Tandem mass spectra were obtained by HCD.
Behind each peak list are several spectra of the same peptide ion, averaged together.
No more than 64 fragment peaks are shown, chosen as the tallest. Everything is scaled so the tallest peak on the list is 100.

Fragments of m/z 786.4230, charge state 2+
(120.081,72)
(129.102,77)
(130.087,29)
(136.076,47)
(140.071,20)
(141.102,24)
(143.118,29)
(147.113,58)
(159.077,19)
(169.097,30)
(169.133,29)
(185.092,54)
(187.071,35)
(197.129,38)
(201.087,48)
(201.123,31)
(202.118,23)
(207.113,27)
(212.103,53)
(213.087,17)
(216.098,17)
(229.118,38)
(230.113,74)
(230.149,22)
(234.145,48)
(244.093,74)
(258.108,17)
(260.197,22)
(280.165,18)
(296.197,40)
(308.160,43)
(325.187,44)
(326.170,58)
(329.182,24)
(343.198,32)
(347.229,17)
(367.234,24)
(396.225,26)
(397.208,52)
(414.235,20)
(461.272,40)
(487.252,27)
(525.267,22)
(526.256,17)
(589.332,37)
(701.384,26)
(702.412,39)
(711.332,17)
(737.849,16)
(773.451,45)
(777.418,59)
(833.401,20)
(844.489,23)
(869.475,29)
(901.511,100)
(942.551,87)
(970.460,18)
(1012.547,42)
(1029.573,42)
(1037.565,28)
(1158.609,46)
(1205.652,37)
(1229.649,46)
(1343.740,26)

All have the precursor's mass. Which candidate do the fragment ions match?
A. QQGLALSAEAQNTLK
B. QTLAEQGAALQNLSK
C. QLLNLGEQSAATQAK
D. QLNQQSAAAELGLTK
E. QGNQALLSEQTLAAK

Final answer: B, QTLAEQGAALQNLSK.

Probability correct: 99%
Ions assigned:
147.113: y1
234.145: y2
347.229: y3
461.272: y4
589.332: y5
702.412: y6
773.451: y7
844.489: y8
901.511: y9
1029.573: y10
1158.609: y11
1229.649: y12
230.113: b2
343.198: b3
414.235: b4
129.102: y1-H2O
130.087: y1-NH3
1012.547: y10-NH3
212.103: b2-H2O
213.087: b2-NH3
325.187: b3-H2O
326.170: b3-NH3
396.225: b4-H2O
397.208: b4-NH3
525.267: b5-H2O
526.256: b5-NH3
711.332: b7-NH3
202.118: a2
777.418: p-H2O 2+
201.087: int(AE)
201.123: int(LS)
258.108: int(EQ)